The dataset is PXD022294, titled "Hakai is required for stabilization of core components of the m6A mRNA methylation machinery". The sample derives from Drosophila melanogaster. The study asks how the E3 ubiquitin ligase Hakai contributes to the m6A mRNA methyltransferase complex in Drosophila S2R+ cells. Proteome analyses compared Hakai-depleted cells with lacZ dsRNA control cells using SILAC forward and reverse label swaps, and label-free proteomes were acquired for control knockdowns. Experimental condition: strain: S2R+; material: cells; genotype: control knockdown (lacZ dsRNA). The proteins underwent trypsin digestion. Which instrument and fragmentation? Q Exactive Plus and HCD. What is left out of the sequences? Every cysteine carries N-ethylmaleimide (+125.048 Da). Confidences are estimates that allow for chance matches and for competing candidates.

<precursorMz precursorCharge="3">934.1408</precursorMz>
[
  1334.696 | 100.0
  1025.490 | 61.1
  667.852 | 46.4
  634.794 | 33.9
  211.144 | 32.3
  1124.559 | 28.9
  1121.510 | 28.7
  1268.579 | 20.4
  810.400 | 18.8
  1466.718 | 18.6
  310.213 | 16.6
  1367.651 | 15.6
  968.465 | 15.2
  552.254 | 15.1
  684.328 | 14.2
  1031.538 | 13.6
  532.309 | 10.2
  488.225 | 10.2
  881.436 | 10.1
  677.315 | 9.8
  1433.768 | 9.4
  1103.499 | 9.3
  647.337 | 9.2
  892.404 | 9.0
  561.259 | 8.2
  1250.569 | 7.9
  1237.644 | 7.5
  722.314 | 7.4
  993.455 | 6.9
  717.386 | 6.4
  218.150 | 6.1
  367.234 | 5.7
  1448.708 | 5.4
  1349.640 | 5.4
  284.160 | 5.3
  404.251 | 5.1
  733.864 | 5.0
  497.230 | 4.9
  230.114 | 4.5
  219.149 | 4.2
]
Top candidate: SPVTYESQTQFVVPLVGSAYDQSVAK - 0.95
Share of listed intensity explained: 82%; Cleavages seen: 18 of 25; From protein: Hypoxia up-regulated protein 1 (Grp170, O46067); Location: 635-660; Species: Drosophila melanogaster; Neutral mass: 2799.401 Da
Annotation:
  1334.696 y13
  1025.490 y10
  667.852 y13++
  211.144 int PL
  1124.559 y11
  1121.510 b10
  1268.579 b11
  810.400 y7
  1466.718 b13
  310.213 int VPL
  1367.651 b12
  968.465 y9
  532.309 y5
  881.436 y8
  677.315 b6
  1433.768 y14
  1103.499 b10-H2O
  647.337 y6
  892.404 b8
  1250.569 b11-H2O
  1237.644 y12
  993.455 b9
  717.386 y14++
  218.150 y2
  367.234 int PLVG
  1448.708 b13-H2O
  1349.640 b12-H2O
  284.160 b3
  404.251 y4
  230.114 int QT